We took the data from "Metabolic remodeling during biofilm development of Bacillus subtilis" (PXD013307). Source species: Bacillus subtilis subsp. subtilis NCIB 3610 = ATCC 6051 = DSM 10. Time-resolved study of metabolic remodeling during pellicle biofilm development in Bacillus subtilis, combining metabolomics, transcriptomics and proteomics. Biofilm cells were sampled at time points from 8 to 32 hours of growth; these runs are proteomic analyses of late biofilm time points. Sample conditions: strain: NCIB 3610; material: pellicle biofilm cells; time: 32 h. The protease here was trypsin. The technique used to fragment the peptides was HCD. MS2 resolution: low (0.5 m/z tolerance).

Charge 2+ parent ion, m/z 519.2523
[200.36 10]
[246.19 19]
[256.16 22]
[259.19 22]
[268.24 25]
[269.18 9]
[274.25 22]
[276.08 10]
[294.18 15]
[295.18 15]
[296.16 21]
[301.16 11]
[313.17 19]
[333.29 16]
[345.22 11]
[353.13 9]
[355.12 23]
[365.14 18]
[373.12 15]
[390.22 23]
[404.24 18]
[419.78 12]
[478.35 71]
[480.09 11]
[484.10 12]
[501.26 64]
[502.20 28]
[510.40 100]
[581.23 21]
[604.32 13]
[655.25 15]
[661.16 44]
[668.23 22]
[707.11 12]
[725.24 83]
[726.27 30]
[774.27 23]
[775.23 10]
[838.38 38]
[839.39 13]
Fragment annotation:
294.18	y2 +M[Oxidation]K
365.14	y3 +A
480.09	y4 +D
581.23	y5 +T
668.23	y6 +S
725.24	y7 +G
838.38	y8 +I
419.78	y8²⁺
313.17	b3 +QAI
276.08	y2-H2O
296.16	b3-NH3
353.13	b4-NH3
655.25	b7-H2O
510.40	p-H2O²⁺
726.27	y7 13C
839.39	y8 13C
Putative peptide: QAIGSTDAM[Oxidation]K (99%)
PTMs: oxidation on M9
Chemical formula: C41H72N12O17S
Calculated mass: 1036.4859 Da
Precursor mass error: +4.0 ppm
Explained intensity: 45%
Bond coverage: 7 of 9
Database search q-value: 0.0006
Protein match: Trigger factor (tig, P80698)
Residues: 399-408
Observed mass: 1036.490 Da
Order taken from the database: Q1-A2, M9-K10